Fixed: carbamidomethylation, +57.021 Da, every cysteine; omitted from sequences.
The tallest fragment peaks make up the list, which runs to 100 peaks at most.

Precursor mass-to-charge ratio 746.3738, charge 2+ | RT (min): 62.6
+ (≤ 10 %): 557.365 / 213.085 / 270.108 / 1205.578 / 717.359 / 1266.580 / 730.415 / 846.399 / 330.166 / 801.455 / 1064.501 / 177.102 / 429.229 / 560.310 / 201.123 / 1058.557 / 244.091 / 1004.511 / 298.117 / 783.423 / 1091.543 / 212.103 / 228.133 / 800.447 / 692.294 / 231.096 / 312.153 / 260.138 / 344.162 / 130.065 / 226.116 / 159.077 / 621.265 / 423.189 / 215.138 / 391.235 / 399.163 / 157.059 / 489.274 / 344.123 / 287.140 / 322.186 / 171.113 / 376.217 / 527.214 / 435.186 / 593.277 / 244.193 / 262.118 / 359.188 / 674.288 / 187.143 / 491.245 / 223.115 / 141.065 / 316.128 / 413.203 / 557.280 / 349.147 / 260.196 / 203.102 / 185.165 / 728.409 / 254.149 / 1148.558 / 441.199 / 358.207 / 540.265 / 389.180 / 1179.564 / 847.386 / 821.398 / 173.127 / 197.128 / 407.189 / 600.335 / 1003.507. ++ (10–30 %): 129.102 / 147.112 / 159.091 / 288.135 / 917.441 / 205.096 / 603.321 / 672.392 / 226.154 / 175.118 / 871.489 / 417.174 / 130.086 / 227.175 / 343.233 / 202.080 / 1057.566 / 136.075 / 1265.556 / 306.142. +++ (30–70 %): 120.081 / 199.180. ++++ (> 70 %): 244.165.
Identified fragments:
147.11 → y1+
260.20 → y2+
391.24 → y3+
603.32 → y5+
717.36 → y6+
359.19 → y6++
846.40 → y7+
917.44 → y8+
1064.50 → y9+
227.18 → b2+
129.10 → y1-H2O+
130.09 → y1-NH3+
199.18 → a2+
349.15 → int. SNF
120.08 → imm. F
Hits:
- ILSNFAENPDMLK: 99%
Modified residues: none
Mass error: -7.3 ppm
Matched intensity: 27%
Cleavages seen: 9 of 12
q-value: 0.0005
Organism: Mus musculus
Observed mass: 1490.733 Da

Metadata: The material is from Mus musculus. Proteomic profiling of mouse male germ cells isolated at nine sub-stages of spermatogenesis, from spermatogonia through meiosis to round spermatids. Each sample's peptides were split into five high-pH fractions and each fraction was analysed three times. Conditions of this sample: material: male germ cells; fraction: fraction 2. Protease used: trypsin. Mass spectrometer Q Exactive HF, fragmentation HCD.